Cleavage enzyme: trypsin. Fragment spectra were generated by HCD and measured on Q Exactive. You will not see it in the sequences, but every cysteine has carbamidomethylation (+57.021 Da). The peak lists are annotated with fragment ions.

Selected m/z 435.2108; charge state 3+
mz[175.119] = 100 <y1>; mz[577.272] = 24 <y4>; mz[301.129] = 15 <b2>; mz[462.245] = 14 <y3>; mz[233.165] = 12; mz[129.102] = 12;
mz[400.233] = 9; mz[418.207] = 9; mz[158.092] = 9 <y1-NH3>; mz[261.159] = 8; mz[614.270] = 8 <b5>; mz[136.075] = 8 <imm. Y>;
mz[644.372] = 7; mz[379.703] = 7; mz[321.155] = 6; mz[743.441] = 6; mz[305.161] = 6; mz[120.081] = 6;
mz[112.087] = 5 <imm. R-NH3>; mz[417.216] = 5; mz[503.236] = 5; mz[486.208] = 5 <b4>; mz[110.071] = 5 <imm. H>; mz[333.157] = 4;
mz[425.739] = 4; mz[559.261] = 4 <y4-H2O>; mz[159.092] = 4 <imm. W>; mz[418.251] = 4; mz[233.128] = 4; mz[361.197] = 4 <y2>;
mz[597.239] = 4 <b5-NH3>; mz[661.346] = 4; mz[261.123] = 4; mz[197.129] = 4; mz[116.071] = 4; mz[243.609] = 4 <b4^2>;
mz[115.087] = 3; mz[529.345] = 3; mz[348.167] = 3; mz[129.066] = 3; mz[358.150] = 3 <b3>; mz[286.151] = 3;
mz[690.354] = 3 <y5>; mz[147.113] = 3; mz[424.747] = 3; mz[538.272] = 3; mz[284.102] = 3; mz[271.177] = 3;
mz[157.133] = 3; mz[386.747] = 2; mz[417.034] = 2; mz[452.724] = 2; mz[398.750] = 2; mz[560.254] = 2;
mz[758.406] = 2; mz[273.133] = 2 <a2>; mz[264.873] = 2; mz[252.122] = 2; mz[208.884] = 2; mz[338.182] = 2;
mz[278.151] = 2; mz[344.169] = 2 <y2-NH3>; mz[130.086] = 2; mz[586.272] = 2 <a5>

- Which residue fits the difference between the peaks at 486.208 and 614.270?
  Observed difference: 128.062. Matching residue: glutamine (Q). Residue mass: 128.059.

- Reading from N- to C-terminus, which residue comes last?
  R = arginine.

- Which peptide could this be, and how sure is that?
  YHGQQIDTWR (firm)